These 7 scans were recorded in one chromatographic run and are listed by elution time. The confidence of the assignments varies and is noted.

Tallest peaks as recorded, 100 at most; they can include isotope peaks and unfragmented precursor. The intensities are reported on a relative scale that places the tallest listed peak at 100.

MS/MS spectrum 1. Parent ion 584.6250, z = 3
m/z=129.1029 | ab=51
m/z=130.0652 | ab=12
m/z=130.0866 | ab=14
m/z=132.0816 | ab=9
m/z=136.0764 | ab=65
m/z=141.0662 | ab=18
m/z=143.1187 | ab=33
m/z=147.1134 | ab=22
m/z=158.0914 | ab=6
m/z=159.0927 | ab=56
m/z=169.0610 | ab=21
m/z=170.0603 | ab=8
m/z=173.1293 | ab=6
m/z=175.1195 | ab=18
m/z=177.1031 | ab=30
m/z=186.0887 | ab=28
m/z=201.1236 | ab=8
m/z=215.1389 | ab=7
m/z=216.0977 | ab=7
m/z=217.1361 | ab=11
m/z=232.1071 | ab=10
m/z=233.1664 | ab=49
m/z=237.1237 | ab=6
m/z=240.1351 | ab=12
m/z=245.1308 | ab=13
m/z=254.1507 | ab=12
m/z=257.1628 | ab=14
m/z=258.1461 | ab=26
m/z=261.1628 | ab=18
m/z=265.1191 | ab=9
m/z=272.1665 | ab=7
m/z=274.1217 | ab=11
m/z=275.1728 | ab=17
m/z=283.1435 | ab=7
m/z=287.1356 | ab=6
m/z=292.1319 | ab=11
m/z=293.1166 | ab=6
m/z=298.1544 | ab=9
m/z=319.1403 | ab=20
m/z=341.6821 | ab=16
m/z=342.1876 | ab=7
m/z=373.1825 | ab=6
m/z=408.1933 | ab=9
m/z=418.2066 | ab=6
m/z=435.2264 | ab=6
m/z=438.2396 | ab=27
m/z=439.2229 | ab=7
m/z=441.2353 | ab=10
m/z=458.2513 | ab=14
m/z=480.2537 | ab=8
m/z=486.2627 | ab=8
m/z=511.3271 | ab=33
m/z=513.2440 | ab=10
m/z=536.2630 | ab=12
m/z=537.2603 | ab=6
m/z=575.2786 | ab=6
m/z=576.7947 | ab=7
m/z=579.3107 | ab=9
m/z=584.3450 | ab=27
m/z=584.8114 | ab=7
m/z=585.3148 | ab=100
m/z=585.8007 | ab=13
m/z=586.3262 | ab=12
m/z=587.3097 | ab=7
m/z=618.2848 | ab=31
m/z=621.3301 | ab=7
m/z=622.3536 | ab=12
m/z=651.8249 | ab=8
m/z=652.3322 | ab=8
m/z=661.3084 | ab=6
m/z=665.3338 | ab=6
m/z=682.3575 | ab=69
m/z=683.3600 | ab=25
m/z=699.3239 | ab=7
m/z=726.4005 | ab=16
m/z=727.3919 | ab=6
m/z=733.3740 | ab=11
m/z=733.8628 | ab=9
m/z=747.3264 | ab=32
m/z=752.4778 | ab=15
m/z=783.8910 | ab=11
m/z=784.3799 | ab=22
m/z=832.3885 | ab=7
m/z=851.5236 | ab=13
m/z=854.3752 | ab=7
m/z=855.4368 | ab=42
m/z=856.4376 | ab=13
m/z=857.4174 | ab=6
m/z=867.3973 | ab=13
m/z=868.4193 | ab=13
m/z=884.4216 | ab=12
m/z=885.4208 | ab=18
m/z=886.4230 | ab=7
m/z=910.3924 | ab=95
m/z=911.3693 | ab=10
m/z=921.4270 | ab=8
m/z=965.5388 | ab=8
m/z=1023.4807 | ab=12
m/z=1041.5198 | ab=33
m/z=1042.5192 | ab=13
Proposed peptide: ANTYEK[Methyl]YWPFYQK [85%]
Monoisotopic mass: 1750.8355 Da | Error: +10.1 ppm | Residues the ladder does not order: A1-N2, K6-Y7, P9-F10
Explained peaks: 129.10 [y1-H2O] | 130.09 [y1-NH3] | 136.08 [imm Y] | 147.11 [y1] | 158.09 [a2] | 159.09 [imm W] | 169.06 [b2-NH3] | 186.09 [b2] | 257.16 [y2-H2O] | 258.15 [y2-NH3] | 275.17 [y2] | 287.14 [b3] | 341.68 [y5 2+] | 408.19 [internal-PFY] | 435.23 [internal-YEK[Methyl]] | 438.24 [y3] | 575.28 [b9-H2O 2+] | 587.31 [y8 2+] | 651.82 [y9 2+] | 652.33 [y9 2+ 13C] | 665.33 [y5-NH3] | 682.36 [y5] | 683.36 [y5 13C] | 733.37 [y10 2+] | 783.89 [y11 2+] | 832.39 [y12-NH3 2+] | 867.40 [b7-NH3] | 868.42 [y6] | 884.42 [b7]

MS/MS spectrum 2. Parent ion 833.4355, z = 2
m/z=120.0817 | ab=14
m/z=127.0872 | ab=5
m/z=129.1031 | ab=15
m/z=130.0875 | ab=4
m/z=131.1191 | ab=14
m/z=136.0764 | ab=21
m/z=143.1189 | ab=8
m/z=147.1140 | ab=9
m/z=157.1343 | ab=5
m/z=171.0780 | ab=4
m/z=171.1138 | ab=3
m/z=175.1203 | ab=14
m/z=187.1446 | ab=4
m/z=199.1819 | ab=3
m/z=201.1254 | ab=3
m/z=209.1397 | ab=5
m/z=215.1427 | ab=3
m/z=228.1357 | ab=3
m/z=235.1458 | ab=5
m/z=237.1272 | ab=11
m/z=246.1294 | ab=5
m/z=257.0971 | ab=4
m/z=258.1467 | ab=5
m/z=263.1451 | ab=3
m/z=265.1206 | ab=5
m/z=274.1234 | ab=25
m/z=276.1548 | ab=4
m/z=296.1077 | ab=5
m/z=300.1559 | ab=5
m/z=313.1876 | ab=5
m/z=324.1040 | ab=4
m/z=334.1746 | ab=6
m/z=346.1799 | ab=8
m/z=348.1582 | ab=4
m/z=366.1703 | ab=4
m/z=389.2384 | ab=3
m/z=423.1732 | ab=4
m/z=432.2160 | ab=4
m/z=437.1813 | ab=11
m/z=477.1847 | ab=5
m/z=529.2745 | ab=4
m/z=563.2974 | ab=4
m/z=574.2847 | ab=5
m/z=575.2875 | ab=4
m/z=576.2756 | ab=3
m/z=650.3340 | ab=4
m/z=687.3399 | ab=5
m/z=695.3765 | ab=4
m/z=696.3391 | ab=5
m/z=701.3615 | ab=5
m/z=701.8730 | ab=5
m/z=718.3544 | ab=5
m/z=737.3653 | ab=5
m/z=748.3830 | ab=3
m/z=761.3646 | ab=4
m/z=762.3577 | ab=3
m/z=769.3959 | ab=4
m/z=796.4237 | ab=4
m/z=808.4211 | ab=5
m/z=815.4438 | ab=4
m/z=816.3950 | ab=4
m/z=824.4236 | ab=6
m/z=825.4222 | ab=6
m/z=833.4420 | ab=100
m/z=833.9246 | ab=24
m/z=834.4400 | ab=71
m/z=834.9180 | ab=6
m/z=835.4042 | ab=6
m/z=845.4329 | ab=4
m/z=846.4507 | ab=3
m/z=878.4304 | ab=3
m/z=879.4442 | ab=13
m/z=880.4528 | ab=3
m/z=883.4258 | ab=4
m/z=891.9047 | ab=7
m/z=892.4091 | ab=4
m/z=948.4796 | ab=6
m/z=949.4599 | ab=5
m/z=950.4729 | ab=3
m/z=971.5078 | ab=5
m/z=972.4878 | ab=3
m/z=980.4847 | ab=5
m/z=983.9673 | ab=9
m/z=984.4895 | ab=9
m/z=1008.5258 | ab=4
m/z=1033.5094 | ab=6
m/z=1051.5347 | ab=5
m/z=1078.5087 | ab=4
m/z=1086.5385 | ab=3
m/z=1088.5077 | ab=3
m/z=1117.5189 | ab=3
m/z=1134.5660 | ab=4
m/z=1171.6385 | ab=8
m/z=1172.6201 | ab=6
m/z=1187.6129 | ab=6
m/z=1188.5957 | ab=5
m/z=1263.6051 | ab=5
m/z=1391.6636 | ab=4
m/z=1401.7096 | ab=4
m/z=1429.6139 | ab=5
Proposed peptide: TYTLTDYLK[Methyl]NTYR [45%]
Explained peaks: 136.08 [imm Y] | 175.12 [y1] | 237.13 [a2] | 265.12 [b2] | 348.16 [b3-H2O] | 366.17 [b3] | 695.38 [y5] | 701.36 [y11 2+] | 737.37 [b12-H2O 2+] | 824.42 [precursor-H2O 2+] | 971.51 [y7] | 1086.54 [y8] | 1187.61 [y9] | 1401.71 [y11]

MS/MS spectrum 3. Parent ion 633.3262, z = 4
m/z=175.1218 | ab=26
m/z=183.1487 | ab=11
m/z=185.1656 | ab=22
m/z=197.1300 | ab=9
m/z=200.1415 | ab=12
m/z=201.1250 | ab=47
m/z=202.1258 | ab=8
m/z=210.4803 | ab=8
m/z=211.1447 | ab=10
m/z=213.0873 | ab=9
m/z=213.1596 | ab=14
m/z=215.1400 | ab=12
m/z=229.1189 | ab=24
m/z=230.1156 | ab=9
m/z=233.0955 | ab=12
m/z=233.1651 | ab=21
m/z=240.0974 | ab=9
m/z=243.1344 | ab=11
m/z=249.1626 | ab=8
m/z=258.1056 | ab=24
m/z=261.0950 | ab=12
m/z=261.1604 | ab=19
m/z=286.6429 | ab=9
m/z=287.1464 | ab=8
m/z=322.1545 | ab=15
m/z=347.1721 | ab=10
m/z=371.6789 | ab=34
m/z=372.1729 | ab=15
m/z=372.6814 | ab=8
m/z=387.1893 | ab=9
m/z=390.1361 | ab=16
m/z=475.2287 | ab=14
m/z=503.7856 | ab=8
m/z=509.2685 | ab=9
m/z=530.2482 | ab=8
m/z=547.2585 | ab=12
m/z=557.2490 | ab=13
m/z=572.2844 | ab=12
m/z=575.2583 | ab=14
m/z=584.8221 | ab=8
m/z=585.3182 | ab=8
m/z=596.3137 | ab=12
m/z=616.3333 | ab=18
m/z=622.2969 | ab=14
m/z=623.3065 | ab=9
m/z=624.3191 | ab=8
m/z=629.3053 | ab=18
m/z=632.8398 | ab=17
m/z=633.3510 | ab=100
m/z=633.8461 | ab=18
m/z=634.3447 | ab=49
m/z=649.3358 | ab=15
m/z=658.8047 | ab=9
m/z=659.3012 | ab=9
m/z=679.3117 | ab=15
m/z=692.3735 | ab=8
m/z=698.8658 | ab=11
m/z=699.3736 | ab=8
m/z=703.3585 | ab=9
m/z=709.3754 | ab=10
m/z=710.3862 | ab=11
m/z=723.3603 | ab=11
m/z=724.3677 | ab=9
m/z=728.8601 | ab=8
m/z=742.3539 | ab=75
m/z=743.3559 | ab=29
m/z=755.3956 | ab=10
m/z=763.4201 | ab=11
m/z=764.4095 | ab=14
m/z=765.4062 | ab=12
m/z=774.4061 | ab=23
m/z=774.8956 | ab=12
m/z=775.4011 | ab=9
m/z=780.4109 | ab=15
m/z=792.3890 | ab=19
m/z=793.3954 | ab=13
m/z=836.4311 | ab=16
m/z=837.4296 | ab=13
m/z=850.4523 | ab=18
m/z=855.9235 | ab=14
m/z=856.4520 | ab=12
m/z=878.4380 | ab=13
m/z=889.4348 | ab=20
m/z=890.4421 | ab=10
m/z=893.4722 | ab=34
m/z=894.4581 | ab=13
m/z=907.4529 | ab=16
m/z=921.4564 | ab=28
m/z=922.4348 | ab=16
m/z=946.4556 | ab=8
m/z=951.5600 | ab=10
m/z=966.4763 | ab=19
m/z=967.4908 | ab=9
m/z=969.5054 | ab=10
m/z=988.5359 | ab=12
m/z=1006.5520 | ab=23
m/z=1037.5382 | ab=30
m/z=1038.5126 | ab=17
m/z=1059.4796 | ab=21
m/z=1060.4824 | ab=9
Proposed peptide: IVPLP[Oxidation]GPPGAEGLP[Oxidation]GSP[Oxidation]GFP[Oxidation]GPQGDR [15%]; IVPLPGPP[Oxidation]GAEGLP[Oxidation]GSP[Oxidation]GFP[Oxidation]GPQGDR [15%]
Too few site-determining ions to place the modification firmly.
Explained peaks for the leading candidate: 175.12 [y1] | 185.17 [a2] | 213.16 [b2] | 286.64 [y5 2+] | 347.17 [y3] | 371.68 [y7 2+] | 475.23 [y4] | 530.25 [y10 2+] | 572.28 [y5] | 629.31 [y6] | 658.80 [y13 2+] | 659.30 [y13 2+ 13C] | 742.35 [y7] | 743.36 [y7 13C] | 889.43 [y8] | 890.44 [y8 13C] | 946.46 [y9] | 1059.48 [y10] | 1060.48 [y10 13C]

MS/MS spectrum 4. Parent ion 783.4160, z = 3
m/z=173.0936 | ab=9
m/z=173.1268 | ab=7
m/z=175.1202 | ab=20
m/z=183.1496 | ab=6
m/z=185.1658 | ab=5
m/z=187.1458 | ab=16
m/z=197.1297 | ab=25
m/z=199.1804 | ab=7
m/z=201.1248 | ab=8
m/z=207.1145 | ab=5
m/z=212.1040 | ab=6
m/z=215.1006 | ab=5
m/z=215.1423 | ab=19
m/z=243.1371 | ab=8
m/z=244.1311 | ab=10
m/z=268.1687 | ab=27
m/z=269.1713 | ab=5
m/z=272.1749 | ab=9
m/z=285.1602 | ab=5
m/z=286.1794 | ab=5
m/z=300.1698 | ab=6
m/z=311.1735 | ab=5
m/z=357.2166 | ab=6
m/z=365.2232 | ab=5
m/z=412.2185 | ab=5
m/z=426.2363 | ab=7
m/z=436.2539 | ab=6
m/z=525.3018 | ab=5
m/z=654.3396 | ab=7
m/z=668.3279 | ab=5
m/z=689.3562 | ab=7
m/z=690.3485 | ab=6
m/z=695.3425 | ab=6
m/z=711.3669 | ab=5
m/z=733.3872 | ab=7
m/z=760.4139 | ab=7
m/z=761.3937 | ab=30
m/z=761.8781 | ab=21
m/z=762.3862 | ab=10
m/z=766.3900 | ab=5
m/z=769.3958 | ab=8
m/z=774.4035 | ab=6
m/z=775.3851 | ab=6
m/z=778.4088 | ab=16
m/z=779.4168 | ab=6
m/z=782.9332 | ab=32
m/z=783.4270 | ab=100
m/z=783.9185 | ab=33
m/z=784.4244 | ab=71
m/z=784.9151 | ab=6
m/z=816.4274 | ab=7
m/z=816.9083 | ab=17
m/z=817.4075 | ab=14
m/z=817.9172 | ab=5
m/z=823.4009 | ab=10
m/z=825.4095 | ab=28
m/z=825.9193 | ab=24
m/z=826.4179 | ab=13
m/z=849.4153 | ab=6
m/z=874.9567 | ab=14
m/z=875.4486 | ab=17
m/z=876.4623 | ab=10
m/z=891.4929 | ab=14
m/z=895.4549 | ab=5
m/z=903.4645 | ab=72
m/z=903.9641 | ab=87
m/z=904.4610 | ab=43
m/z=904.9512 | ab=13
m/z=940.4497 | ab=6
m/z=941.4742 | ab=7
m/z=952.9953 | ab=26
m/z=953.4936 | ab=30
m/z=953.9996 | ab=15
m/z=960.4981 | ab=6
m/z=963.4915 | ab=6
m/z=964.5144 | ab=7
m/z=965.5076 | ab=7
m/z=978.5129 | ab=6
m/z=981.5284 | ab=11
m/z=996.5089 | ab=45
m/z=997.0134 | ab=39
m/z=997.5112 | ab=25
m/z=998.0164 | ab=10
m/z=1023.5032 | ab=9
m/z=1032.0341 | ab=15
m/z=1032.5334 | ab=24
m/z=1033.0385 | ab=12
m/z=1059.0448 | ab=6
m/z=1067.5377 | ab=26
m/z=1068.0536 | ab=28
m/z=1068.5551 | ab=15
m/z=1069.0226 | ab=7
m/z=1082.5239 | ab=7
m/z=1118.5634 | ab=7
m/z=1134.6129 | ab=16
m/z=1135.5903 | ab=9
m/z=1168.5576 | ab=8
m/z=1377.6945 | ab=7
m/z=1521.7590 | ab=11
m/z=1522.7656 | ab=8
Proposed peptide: LTAASVGVQGSGWGWLGFNK[Methyl]E[Methyl]R [85%]
Monoisotopic mass: 2347.2073 Da | Error: +8.0 ppm | Residues the ladder does not order: L1-T2, G10-S11, G12-W13, G14-W15, G17-E21
Explained peaks: 173.09 [internal-TA] | 175.12 [y1] | 187.15 [a2] | 197.13 [b2-H2O] | 215.14 [b2] | 244.13 [internal-TAA] | 268.17 [b3-H2O] | 269.17 [b3-H2O 13C] | 286.18 [b3] | 300.17 [y2-H2O] | 357.22 [b4] | 426.24 [b5-H2O] | 525.30 [b6-H2O] | 689.36 [y11 2+] | 760.41 [y6-H2O] | 761.39 [y13 2+] | 778.41 [y6] | 779.42 [y6 13C] | 816.91 [y14-NH3 2+] | 817.41 [y14-NH3 2+ 13C] | 825.41 [y14 2+] | 874.96 [y15 2+] | 891.49 [y7] | 903.46 [y16 2+] | 903.96 [y16 2+ 13C] | 904.46 [y16 2+ 13C2] | 953.00 [y17 2+] | 953.49 [y17 2+ 13C] | 954.00 [y17 2+ 13C2] | 996.51 [y18 2+] | 997.01 [y18 2+ 13C] | 997.51 [y18 2+ 13C2] | 998.02 [y18 2+ 13C3] | 1023.50 [y19-NH3 2+] | 1032.03 [y19 2+] | 1032.53 [y19 2+ 13C] | 1033.04 [y19 2+ 13C2] | 1059.04 [y20-NH3 2+] | 1067.54 [y20 2+] | 1134.61 [y9] | 1377.69 [y11] | 1521.76 [y13] | 1522.77 [y13 13C]

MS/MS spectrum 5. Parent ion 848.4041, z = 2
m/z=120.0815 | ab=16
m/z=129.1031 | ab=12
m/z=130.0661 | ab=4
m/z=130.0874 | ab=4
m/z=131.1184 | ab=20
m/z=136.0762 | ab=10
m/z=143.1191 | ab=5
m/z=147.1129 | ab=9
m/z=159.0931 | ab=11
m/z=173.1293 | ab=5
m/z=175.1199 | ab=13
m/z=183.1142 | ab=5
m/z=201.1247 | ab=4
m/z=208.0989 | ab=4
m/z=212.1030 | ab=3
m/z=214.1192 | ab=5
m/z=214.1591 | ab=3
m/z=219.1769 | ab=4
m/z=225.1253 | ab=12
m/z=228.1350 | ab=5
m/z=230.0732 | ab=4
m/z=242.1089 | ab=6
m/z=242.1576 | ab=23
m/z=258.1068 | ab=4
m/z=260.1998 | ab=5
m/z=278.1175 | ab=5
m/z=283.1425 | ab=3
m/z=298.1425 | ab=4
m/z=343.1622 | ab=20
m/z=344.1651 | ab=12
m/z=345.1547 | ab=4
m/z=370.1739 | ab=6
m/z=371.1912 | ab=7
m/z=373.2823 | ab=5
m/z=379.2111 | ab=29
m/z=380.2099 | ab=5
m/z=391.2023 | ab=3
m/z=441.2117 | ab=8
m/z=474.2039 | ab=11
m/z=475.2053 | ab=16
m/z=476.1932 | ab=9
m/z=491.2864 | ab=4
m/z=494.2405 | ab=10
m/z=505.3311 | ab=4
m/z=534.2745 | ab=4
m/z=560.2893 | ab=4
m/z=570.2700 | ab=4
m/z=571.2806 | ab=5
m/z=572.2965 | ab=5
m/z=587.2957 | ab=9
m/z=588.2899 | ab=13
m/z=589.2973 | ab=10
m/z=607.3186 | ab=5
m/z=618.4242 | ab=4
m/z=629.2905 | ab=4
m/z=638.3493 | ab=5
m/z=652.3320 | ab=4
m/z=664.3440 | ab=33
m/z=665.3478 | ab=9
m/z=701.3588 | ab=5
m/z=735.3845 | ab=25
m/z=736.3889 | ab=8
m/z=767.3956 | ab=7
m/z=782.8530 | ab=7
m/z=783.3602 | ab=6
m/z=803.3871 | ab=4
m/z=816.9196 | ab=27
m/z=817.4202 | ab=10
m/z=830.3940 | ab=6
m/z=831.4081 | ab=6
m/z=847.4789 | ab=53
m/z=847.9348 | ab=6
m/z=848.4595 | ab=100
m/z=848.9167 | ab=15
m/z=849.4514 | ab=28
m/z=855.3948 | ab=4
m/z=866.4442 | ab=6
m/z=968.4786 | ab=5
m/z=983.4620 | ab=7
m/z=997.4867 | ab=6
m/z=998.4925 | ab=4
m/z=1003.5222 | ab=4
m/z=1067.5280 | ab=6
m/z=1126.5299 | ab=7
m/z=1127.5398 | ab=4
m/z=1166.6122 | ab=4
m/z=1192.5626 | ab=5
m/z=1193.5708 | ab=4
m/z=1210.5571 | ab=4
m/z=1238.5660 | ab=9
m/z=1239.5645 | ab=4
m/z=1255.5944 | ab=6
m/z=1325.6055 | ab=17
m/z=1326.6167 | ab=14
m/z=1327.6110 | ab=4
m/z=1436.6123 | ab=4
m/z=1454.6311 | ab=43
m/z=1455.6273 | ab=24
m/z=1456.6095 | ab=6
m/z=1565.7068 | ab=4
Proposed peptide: [Formyl]-NVQAEEMVEFSSGLK [90%]
Monoisotopic mass: 1694.7822 Da | Error: +6.8 ppm | Residues the ladder does not order: N1-V2, M7-V8, S11-G13
Explained peaks: 120.08 [imm F] | 129.10 [y1-H2O] | 130.09 [y1-NH3] | 147.11 [y1] | 214.12 [a2] | 242.11 [b2] | 260.20 [y2] | 370.17 [b3] | 441.21 [b4] | 491.29 [y5] | 638.35 [y6] | 767.40 [y7] | 997.49 [y9] | 998.49 [y9 13C] | 1126.53 [y10] | 1127.54 [y10 13C] | 1238.57 [y11-NH3] | 1239.56 [y11-NH3 13C] | 1255.59 [y11] | 1436.61 [b13]

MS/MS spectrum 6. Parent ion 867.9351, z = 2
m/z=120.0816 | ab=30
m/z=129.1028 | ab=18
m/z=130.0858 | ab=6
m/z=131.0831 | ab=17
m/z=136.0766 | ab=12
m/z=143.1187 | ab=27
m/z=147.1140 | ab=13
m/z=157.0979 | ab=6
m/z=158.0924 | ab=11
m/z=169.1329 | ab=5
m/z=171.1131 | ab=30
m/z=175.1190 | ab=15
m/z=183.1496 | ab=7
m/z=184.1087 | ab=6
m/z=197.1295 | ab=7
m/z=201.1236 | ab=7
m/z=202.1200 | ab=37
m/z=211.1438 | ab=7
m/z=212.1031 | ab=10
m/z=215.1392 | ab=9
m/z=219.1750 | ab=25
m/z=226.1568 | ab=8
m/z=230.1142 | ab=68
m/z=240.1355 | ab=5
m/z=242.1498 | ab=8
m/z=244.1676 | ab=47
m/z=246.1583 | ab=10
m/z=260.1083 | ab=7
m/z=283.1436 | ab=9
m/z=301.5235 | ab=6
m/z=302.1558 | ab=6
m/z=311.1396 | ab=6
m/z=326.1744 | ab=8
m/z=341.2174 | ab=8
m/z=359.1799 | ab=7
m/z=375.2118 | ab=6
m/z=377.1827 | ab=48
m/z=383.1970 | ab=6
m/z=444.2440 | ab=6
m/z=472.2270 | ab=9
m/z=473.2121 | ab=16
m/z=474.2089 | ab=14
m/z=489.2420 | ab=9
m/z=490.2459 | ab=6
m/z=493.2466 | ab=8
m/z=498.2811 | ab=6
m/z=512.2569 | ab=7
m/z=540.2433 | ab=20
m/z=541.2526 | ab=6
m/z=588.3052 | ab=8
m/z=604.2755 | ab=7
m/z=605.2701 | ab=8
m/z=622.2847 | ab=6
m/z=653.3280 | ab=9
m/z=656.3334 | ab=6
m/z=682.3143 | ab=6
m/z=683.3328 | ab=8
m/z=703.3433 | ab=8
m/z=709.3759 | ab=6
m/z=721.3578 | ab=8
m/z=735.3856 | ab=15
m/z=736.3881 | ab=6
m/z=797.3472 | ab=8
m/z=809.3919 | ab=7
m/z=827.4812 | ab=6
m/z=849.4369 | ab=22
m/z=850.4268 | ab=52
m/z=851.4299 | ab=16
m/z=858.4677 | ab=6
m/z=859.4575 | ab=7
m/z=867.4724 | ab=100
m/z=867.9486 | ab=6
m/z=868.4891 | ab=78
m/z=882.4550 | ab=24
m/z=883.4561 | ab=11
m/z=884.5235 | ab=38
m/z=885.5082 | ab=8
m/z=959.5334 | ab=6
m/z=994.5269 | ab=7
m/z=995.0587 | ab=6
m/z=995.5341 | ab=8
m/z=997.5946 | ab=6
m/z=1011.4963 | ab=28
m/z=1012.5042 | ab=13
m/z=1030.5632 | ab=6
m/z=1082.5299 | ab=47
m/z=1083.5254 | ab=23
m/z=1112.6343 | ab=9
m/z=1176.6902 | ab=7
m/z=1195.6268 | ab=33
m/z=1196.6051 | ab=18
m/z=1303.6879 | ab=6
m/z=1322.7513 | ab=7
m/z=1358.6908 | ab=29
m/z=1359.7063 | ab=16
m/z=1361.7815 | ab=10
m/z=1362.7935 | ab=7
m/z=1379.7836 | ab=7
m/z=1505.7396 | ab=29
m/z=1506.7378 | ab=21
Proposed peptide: [Carbamidomethyl]-TAFYLAEFFVNEAR [65%]
Explained peaks: 120.08 [imm F] | 131.08 [a1] | 136.08 [imm Y] | 158.09 [y1-NH3] | 175.12 [y1] | 202.12 [a2] | 212.10 [b2-H2O] | 230.11 [b2] | 246.16 [y2] | 283.14 [internal-FY-CO] | 311.14 [internal-FY] | 377.18 [b3] | 489.24 [y4] | 490.25 [y4 13C] | 540.24 [b4] | 588.31 [y5] | 653.33 [b5] | 735.39 [y6] | 736.39 [y6 13C] | 882.46 [y7] | 883.46 [y7 13C] | 1011.50 [y8] | 1012.50 [y8 13C] | 1082.53 [y9] | 1083.53 [y9 13C] | 1195.63 [y10] | 1358.69 [y11] | 1505.74 [y12] | 1506.74 [y12 13C]

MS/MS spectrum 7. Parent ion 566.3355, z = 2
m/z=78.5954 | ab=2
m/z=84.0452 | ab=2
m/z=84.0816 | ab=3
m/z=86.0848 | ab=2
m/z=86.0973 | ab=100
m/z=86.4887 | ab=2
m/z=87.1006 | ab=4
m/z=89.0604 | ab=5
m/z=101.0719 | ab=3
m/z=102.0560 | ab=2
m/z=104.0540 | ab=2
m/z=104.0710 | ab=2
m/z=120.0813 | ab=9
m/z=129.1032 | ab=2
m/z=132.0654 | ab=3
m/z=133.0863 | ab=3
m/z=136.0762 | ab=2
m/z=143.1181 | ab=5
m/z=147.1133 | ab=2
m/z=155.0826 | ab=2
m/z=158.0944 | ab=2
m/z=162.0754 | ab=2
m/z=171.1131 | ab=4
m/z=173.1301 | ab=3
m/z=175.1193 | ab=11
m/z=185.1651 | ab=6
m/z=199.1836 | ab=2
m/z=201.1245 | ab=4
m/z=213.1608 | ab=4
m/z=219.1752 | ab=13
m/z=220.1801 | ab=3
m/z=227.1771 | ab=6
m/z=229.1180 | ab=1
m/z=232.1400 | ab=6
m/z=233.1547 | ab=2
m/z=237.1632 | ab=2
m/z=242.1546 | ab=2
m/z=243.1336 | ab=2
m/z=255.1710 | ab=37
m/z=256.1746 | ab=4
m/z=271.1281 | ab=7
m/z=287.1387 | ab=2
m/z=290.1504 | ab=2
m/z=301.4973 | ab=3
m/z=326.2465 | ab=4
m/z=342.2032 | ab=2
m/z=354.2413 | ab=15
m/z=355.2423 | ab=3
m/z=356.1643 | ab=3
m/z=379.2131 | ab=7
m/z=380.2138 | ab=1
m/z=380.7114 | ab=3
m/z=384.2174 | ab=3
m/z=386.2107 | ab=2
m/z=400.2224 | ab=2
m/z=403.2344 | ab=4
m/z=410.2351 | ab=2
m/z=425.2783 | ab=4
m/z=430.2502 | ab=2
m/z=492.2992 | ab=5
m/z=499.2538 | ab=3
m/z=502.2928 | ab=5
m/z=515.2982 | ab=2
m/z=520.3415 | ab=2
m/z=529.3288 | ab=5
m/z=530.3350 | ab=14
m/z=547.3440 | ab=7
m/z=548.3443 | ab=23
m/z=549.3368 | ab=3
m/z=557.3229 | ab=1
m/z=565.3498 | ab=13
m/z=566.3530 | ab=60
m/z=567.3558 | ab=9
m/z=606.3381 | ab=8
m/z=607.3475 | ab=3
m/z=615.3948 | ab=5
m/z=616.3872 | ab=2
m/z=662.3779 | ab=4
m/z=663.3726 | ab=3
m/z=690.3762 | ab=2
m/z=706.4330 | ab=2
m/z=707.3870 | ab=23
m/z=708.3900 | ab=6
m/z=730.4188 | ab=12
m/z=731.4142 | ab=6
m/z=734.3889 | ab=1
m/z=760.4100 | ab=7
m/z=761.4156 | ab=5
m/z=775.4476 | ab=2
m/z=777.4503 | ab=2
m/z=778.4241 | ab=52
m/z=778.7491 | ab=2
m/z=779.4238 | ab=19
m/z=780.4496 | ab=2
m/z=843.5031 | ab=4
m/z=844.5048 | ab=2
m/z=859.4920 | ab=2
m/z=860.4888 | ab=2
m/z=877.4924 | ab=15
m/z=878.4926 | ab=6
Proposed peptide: [Formyl]-ILVATNLFGR [80%]
Explained peaks: 86.10 [imm L/I] | 87.10 [imm L/I 13C] | 120.08 [imm F] | 143.12 [internal-VA-CO] | 158.09 [y1-NH3] | 171.11 [internal-VA] | 175.12 [y1] | 185.17 [internal-LV-CO] | 213.16 [internal-LV] | 227.18 [a2] | 232.14 [y2] | 237.16 [b2-H2O] | 255.17 [b2] | 256.17 [b2 13C] | 287.14 [internal-ATN] | 326.25 [a3] | 354.24 [b3] | 355.24 [b3 13C] | 379.21 [y3] | 380.21 [y3 13C] | 380.71 [y7-H2O 2+] | 400.22 [internal-ATNL] | 425.28 [b4] | 430.25 [y8-H2O 2+] | 492.30 [y4] | 557.32 [precursor-H2O 2+] | 606.34 [y5] | 707.39 [y6] | 708.39 [y6 13C] | 760.41 [y7-H2O] | 761.42 [y7-H2O 13C] | 778.42 [y7] | 779.42 [y7 13C] | 859.49 [y8-H2O] | 860.49 [y8-H2O 13C] | 877.49 [y8] | 878.49 [y8 13C]

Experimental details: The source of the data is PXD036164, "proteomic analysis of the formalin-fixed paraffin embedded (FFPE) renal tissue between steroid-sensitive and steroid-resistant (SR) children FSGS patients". The specimen is from Homo sapiens. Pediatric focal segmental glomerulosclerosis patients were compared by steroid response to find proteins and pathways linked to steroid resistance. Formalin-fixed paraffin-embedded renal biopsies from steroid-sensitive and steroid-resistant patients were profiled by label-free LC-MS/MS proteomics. Sample conditions: material: kidney biopsy, formalin-fixed paraffin-embedded; clinical group: focal segmental glomerulosclerosis (children). The enzyme used for digestion was trypsin. Acquisition: HCD on Q Exactive HF.